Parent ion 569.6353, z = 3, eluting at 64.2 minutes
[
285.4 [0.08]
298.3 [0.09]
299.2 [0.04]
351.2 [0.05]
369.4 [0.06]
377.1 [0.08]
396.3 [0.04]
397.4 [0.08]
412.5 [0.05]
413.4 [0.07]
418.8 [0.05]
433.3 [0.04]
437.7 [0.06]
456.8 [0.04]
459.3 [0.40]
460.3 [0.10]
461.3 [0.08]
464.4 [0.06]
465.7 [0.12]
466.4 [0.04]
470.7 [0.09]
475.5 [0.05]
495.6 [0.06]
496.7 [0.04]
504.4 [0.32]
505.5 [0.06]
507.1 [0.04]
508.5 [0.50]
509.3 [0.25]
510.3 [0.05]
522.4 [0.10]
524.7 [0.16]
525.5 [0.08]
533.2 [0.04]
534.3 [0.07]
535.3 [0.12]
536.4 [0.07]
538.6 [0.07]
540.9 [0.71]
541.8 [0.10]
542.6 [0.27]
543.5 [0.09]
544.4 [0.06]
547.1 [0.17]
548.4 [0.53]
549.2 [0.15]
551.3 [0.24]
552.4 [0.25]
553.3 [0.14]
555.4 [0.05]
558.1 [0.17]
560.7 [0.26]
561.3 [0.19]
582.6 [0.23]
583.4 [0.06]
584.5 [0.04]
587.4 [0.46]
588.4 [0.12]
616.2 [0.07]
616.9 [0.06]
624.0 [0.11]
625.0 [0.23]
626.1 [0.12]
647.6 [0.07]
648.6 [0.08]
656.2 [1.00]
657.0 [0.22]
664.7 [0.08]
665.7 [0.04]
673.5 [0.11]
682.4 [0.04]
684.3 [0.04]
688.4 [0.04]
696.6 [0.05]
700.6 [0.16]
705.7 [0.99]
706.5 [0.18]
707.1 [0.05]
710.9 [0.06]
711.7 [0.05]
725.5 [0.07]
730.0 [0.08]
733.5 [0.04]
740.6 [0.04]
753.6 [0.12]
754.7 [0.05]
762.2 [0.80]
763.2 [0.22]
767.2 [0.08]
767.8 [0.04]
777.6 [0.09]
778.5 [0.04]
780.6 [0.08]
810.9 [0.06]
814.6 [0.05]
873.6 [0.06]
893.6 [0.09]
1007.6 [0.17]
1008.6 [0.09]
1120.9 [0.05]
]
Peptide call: SPLVM[Oxidation]DVLNIQGVQR and a sodium ion in place of a proton (+21.982 Da), position not fixed by the fragments [probable]
Measured neutral mass: 1705.884 Da
Fragment matches: 298.3 [b3] | 397.4 [b4] | 459.3 [y4] | 460.3 [y4+i] | 464.4 [y8²⁺] | 504.4 [b9²⁺] | 582.6 [y10²⁺] | 587.4 [y5] | 588.4 [y5+i] | 625.0 [b11²⁺] | 656.2 [y11²⁺] | 700.6 [y6] | 705.7 [y12²⁺] | 762.2 [y13²⁺] | 780.6 [b7] | 814.6 [y7] | 893.6 [b8] | 1007.6 [b9] | 1008.6 [b9+i]

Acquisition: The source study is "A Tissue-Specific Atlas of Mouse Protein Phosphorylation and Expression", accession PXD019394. Sample origin: Mus musculus. The sample: run type: fraction series; material: brain; extract: whole proteome, in-gel tryptic digest; fraction: 1. Protein cleavage by trypsin. Peptides were fragmented with CID and the spectra were recorded on LTQ Orbitrap. The fragment scans are low resolution (about ±0.5 m/z).